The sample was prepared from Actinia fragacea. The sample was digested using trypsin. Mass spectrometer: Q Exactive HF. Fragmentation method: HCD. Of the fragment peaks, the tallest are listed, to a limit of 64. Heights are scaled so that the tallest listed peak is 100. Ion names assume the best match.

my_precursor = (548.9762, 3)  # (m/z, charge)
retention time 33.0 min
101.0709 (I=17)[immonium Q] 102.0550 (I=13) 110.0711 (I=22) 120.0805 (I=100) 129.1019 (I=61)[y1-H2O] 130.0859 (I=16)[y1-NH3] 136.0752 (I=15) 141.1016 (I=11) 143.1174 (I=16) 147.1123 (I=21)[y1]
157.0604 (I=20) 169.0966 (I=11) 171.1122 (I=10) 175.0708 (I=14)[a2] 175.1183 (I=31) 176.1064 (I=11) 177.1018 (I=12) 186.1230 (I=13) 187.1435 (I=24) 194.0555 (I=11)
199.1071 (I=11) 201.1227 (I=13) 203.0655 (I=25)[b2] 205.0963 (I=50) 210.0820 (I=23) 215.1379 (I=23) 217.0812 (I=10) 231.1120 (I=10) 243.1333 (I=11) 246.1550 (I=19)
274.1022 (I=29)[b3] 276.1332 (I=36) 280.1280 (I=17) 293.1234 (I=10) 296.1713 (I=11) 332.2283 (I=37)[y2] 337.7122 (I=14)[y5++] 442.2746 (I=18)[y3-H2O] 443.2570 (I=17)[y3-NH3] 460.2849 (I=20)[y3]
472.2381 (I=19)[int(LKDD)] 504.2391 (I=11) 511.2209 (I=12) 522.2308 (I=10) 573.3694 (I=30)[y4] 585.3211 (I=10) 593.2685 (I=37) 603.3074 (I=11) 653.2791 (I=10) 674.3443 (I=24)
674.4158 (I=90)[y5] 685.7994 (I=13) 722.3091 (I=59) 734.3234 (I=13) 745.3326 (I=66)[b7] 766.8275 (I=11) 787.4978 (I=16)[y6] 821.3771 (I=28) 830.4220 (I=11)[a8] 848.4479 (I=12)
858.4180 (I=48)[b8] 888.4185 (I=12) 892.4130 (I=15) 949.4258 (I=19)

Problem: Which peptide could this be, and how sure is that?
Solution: SDALKDDIITLQK[Carbamidomethyl]K
Conf.: strong

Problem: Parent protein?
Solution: Major antigen-like (LOC116302485, A0A6P8ILG1, Actinia tenebrosa), residues 2597 to 2610.